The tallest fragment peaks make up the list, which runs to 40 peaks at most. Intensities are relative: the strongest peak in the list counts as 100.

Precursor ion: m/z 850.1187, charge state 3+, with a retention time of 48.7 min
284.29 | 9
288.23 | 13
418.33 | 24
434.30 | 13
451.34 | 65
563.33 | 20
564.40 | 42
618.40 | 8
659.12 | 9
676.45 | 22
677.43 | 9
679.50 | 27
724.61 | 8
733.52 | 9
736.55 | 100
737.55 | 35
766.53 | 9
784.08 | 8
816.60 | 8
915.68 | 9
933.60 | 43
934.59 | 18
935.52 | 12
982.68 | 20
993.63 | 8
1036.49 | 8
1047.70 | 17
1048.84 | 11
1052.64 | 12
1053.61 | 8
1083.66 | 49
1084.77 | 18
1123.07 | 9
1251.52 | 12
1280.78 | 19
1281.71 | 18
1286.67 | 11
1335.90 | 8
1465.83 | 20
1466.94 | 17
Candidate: [+304.2054]-EELGTVNGM[+15.9949]TITM[+15.9949]VGDLK[+304.2054]
Estimated confidence: 0.99
From protein: Multifunctional protein CAD (Cad, A0A8I5ZMM2)
Precursor neutral mass: 2547.334 Da
Residues whose order the peaks leave open: G4-V6, G8-I11, M13-V14
What each peak is:
434.30,b1
451.34,y1
563.33,b2
564.40,y2
676.45,b3
677.43,b3 M+1
679.50,y3
724.61,b11-H2O++
733.52,b4 or b11++
736.55,y4
737.55,y4 M+1
784.08,b12++
816.60,b5-H2O
933.60,b6
934.59,b6 M+1
982.68,y6
993.63,y16++
1047.70,b7
1048.84,b7 M+1
1083.66,y7
1084.77,y7 M+1
1280.78,y9-NH3
1281.71,y9-NH3 M+1
1465.83,b11
1466.94,b11 M+1

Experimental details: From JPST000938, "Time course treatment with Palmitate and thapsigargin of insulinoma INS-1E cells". Taxonomy: Rattus rattus. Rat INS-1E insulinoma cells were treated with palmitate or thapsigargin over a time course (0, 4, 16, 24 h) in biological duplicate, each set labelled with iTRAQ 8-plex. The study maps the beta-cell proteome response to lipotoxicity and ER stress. Recorded for this sample: material: INS-1E insulinoma cells; strain: INS-1E. Protease for the digest: trypsin. The peptide ions were fragmented by CID; the mass spectrometer was LTQ Orbitrap Velos. Fragment masses are of low resolution, good to about 0.5 m/z.